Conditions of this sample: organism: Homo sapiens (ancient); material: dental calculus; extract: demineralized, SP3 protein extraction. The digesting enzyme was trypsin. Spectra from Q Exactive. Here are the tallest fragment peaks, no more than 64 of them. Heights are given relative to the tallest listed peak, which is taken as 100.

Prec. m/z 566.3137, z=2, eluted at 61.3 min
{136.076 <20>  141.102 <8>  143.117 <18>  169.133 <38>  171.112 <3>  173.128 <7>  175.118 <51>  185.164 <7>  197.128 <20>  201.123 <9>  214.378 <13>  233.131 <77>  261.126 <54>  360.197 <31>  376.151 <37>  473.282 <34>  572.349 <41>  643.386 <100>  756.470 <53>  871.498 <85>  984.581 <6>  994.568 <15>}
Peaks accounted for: y1 (175.12); y4 (360.20); y5 (473.28); y6 (572.35); y7 (643.39); y8 (756.47); y9 (871.50); y10 (984.58); b2 (261.13); b3 (376.15); b2-CH4SO (197.13); a2 (233.13); int. AV-CO (143.12); int. AV (171.11)
Proposed peptide: M[Oxidation]LN[Deamidated]IAVIGAGR - very strong, 99%
Modifications: oxidation on M1 and deamidation on N3 | Molecular formula: C48H86N14O15S | Calculated mass: 1130.6118 Da | Explained intensity: 84%